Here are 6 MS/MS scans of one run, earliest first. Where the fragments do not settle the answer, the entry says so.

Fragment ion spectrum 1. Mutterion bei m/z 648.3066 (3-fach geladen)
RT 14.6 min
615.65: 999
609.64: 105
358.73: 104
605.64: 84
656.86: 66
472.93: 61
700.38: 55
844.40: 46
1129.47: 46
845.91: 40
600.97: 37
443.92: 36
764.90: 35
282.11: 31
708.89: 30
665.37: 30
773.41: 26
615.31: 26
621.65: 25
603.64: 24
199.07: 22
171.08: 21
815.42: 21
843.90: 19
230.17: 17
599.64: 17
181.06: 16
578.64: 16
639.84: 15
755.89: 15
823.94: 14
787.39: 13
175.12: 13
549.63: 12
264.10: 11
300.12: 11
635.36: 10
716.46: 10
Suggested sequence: [+42.0106]-SS[+79.9663]TESPGRTSDK[+229.1629]SPR 55%; else [+42.0106]-S[+79.9663]STESPGRTSDK[+229.1629]SPR 45%
Annotation, taking the likeliest candidate: 175.12 is y1 | 199.07 is b2-H3PO4 | 230.17 is intact tag | 300.12 is b3-H3PO4 | 358.73 is y4 2+ | 549.63 is y13 3+ | 615.65 is precursor-H3PO4 3+ | 656.86 is y10-NH3 2+ | 665.37 is y10 2+ | 700.38 is y11-NH3 2+ | 708.89 is y11 2+ | 716.46 is y4 | 764.90 is y12-NH3 2+ | 773.41 is y12 2+ | 787.39 is b13-H3PO4 2+ | 815.42 is y13-NH3 2+ | 823.94 is y13 2+ | 1129.47 is b11-H3PO4

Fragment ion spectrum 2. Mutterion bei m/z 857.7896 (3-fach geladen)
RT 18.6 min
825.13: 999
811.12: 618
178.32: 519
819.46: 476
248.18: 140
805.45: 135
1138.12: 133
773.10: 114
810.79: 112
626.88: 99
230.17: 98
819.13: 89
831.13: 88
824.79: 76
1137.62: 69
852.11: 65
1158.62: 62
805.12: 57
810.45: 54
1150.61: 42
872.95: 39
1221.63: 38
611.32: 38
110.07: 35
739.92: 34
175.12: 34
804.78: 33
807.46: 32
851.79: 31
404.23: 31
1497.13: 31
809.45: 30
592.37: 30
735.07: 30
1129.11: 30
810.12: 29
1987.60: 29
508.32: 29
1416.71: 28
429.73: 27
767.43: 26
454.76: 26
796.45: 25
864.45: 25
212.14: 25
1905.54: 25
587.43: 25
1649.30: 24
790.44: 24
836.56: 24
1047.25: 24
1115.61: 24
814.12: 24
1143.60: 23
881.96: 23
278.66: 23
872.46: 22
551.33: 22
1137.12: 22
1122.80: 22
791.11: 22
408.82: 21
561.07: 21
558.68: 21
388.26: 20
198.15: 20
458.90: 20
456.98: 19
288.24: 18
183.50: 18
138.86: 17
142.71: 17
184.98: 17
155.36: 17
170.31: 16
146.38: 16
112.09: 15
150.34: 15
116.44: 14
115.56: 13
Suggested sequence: [+229.1629]-K[+229.1629]GSGARPAS[+79.9663]PESTPRPGQPR 90%
Precursor mass error: -0.6 ppm
Bonds covered: 7 of 19
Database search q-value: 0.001
Annotation: 112.09 is R-NH3 immonium | 175.12 is y1 | 230.17 is intact tag | 404.23 is y7 2+ | 454.76 is y8 2+ | 508.32 is b6 2+ | 587.43 is b1 | 592.37 is b8 2+ | 611.32 is y11 2+ | 626.88 is b9-H3PO4 2+ | 739.92 is b11-H3PO4 2+ | 807.46 is y7 | 825.13 is precursor-H3PO4 3+ | 851.79 is precursor-H2O 3+ | 852.11 is precursor-NH3 3+ | 1221.63 is y11

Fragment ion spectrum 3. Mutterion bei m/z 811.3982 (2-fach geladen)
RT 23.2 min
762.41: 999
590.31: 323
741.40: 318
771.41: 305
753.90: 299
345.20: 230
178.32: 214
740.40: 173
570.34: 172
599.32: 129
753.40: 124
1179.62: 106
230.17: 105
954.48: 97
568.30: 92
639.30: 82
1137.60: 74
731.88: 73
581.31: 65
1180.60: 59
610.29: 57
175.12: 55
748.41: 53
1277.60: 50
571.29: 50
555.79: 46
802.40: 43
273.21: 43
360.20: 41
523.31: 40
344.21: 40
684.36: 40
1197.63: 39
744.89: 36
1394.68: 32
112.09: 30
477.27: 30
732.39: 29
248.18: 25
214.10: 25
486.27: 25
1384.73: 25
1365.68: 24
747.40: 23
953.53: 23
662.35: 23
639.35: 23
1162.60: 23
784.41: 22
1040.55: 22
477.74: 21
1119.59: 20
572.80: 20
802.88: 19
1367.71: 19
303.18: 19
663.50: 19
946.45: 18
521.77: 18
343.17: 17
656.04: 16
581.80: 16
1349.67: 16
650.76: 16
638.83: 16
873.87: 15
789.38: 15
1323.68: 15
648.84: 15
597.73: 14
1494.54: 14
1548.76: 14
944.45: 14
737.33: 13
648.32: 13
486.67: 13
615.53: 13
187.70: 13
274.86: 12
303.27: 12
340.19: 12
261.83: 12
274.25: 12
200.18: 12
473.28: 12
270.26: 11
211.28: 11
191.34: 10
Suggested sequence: [+229.1629]-DPEGRTS[+79.9663]PLGGAR 99%
Precursor mass error: -0.3 ppm
Bonds covered: 9 of 12
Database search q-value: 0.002
Annotation: 112.09 is R-NH3 immonium | 175.12 is y1 | 230.17 is intact tag | 303.18 is y3 | 343.17 is y4-NH3 | 345.20 is b1 | 360.20 is y4 | 473.28 is y5 | 477.27 is y10-H3PO4 2+ | 477.74 is b7-H3PO4 2+ | 570.34 is y6 | 571.29 is b3 | 590.31 is y12-H3PO4 2+ | 639.30 is y12 2+ | 639.35 is y7-H3PO4 | 737.33 is y7 | 740.40 is y8-H3PO4 | 762.41 is precursor-H3PO4 2+ | 784.41 is b5 | 802.88 is precursor-NH3 2+ | 953.53 is y10-H3PO4 | 954.48 is b7-H3PO4 | 1179.62 is y12-H3PO4 | 1277.60 is y12

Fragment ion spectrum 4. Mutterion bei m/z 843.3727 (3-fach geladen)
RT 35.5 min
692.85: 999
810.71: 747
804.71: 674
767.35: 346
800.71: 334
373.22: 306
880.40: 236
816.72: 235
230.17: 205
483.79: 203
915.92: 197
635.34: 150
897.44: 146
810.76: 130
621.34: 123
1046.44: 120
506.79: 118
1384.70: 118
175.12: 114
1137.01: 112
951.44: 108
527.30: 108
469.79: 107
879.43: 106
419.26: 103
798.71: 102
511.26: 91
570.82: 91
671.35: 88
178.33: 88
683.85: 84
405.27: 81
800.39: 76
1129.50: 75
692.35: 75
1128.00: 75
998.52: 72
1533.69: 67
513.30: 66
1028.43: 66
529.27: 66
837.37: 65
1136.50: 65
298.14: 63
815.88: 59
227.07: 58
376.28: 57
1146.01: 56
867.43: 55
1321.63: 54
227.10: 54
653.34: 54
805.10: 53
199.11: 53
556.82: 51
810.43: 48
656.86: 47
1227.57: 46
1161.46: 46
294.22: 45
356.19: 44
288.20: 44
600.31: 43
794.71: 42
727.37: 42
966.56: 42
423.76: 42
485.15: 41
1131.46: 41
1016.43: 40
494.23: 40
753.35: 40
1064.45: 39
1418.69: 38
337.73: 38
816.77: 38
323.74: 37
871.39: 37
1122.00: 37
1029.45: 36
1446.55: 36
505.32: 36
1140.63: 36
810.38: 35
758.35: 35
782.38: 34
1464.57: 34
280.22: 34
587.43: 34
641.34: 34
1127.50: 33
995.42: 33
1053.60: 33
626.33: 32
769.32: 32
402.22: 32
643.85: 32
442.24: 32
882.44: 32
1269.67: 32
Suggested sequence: [+229.1629]-K[+229.1629]SYESSEDC[+45.9877]PEAASS[+79.9663]PTR 95%
Precursor mass error: -2.0 ppm
Bonds covered: 15 of 17
Annotation: 175.12 is y1 | 199.11 is internal-PT | 227.10 is internal-PE | 230.17 is intact tag | 294.22 is b1 2+ | 298.14 is internal-PEA | 337.73 is b2 2+ | 356.19 is y3-NH3 | 373.22 is y3 | 419.26 is b3 2+ | 442.24 is y4-H3PO4 | 483.79 is b4 2+ | 527.30 is b5 2+ | 529.27 is y5-H3PO4 | 570.82 is b6 2+ | 587.43 is b1 | 600.31 is y6-H3PO4 | 626.33 is b7-H2O 2+ | 635.34 is b7 2+ | 671.35 is y7-H3PO4 | 683.85 is b8-H2O 2+ | 692.85 is b8 2+ | 758.35 is b9-H2O 2+ | 767.35 is b9 2+ | 769.32 is y7 | 800.39 is y8-H3PO4 | 810.71 is precursor-H3PO4 3+ | 815.88 is b10 2+ | 837.37 is precursor-H2O 3+ | 871.39 is b11-H2O 2+ | 880.40 is b11 2+ | 897.44 is y9-H3PO4 | 915.92 is b12 2+ | 951.44 is b13 2+ | 966.56 is b4 | 995.42 is y9 | 1029.45 is b15-H3PO4 2+ | 1046.44 is y10-H3PO4 | 1053.60 is b5 | 1140.63 is b6 | 1161.46 is y11-H3PO4 | 1269.67 is b7 | 1384.70 is b8 | 1464.57 is y14-H3PO4 | 1533.69 is b9

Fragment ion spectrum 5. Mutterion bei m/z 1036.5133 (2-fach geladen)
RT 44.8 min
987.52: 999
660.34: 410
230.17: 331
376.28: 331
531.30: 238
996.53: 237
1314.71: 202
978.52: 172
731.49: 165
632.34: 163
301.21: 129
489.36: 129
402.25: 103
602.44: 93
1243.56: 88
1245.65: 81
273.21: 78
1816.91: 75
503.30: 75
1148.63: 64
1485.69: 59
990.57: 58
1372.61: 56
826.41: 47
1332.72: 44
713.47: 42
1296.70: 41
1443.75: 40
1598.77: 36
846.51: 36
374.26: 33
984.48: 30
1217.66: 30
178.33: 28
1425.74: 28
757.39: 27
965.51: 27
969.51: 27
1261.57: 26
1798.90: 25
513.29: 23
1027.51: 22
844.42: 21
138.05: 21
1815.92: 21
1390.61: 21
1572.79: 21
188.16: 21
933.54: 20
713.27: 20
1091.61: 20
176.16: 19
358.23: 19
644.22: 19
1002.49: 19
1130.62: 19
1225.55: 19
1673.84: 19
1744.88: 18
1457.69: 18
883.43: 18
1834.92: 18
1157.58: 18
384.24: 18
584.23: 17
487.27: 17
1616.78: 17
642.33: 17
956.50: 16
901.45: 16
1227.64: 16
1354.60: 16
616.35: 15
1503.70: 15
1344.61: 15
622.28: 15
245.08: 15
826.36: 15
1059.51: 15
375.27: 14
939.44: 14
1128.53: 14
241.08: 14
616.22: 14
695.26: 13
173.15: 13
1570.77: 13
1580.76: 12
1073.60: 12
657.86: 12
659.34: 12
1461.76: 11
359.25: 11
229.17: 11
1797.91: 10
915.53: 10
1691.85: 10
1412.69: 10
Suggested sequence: [+229.1629]-ATEEPS[+79.9663]GTGSDELIK[+229.1629] 65%; else [+229.1629]-ATEEPSGT[+79.9663]GSDELIK[+229.1629] 15%; else [+229.1629]-ATEEPSGTGS[+79.9663]DELIK[+229.1629] 15%
Annotation, taking the likeliest candidate: 230.17 is intact tag | 245.08 is internal-DE | 273.21 is a1 | 301.21 is b1 | 359.25 is y1-NH3 | 374.26 is a2 | 376.28 is y1 | 384.24 is b2-H2O | 402.25 is b2 | 487.27 is y7-NH3 2+ | 489.36 is y2 | 503.30 is a3 | 513.29 is b3-H2O | 531.30 is b3 | 602.44 is y3 | 632.34 is a4 | 642.33 is b4-H2O | 657.86 is y11-H3PO4 2+ | 660.34 is b4 | 713.47 is y4-H2O | 731.49 is y4 | 757.39 is b5 | 826.41 is b6-H3PO4 | 846.51 is y5 | 883.43 is b7-H3PO4 | 915.53 is y6-H2O | 933.54 is y6 | 984.48 is b8-H3PO4 | 987.52 is precursor-H3PO4 2+ | 990.57 is y7 | 1027.51 is precursor-H2O 2+ | 1073.60 is y8-H2O | 1091.61 is y8 | 1128.53 is b10-H3PO4 | 1130.62 is y9-H2O | 1148.63 is y9 | 1217.66 is y10-H3PO4 | 1243.56 is b11-H3PO4 | 1314.71 is y11-H3PO4 | 1372.61 is b12-H3PO4 | 1412.69 is y11 | 1443.75 is y12-H3PO4 | 1485.69 is b13-H3PO4 | 1572.79 is y13-H3PO4 | 1598.77 is b14-H3PO4 | 1673.84 is y14-H3PO4

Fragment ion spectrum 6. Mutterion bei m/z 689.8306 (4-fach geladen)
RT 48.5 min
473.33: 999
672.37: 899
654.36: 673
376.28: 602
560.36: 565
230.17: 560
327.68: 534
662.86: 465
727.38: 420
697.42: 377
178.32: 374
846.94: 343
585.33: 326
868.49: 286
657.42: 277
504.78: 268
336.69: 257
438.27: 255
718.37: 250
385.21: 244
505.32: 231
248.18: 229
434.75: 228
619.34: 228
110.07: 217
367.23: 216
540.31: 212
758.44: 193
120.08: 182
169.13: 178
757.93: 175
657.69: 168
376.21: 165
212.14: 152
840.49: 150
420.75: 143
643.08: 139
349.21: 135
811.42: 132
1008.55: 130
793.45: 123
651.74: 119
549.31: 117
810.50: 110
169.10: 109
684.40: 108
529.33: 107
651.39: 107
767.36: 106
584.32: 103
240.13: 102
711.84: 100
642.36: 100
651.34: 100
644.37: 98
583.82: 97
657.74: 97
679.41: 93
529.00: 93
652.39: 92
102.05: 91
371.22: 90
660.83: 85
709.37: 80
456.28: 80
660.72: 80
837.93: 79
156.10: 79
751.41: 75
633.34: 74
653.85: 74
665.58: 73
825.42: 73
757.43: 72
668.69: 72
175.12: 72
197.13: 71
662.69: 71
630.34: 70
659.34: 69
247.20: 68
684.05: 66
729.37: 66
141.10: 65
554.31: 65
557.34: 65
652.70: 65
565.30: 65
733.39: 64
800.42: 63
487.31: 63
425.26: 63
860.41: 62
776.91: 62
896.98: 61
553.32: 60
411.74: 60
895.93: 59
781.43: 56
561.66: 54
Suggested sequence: [+229.1629]-HAFSPVAS[+79.9663]VESAS[+79.9663]GETLHSPK[+229.1629] 95%
Precursor mass error: -3.3 ppm
Bonds covered: 14 of 20
Annotation: 102.05 is E immonium | 110.07 is H immonium | 120.08 is F immonium | 169.13 is internal-PV-CO | 197.13 is internal-PV | 230.17 is intact tag | 327.68 is b4-H2O 2+ | 336.69 is b4 2+ | 349.21 is y4 2+ | 367.23 is b1 | 376.21 is b5-H2O 2+ | 376.28 is y1 | 385.21 is b5 2+ | 434.75 is b6 2+ | 438.27 is b2 | 456.28 is y6 2+ | 473.33 is y2 | 504.78 is b8-H3PO4 2+ | 549.31 is y8 2+ | 554.31 is b9-H3PO4 2+ | 557.34 is a3 | 560.36 is y3 | 583.82 is y9-H3PO4 2+ | 584.32 is y9-H3PO4 2+ iso1 | 585.33 is b3 | 619.34 is y10-H3PO4 2+ | 644.37 is a4 | 654.36 is b4-H2O | 662.86 is y11-H3PO4 2+ | 672.37 is b4 | 679.41 is y4-H2O | 697.42 is y4 | 711.84 is y11 2+ | 727.38 is y12-H3PO4 2+ | 751.41 is b5-H2O | 767.36 is y12-H2O 2+ | 776.91 is y13-H3PO4 2+ | 810.50 is y5 | 840.49 is a6 | 860.41 is y14-H3PO4 2+ | 868.49 is b6 | 895.93 is y15-H3PO4 2+ | 1008.55 is b8-H3PO4

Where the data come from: The sample was taken from Mus musculus. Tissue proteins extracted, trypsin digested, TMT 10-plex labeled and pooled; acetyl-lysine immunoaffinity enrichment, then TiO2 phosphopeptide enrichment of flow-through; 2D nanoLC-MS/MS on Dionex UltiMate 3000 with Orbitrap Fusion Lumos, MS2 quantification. Sample conditions: strain: C57BL/6J; material: quadriceps muscle; extract: TiO2 phosphopeptide enrichment (acetyl-lysine flow-through); sex: female; mixed groups: young, aged, aged + Corylin, pooled reference. The digesting enzyme was trypsin. The experiment used Orbitrap Fusion Lumos as its mass spectrometer.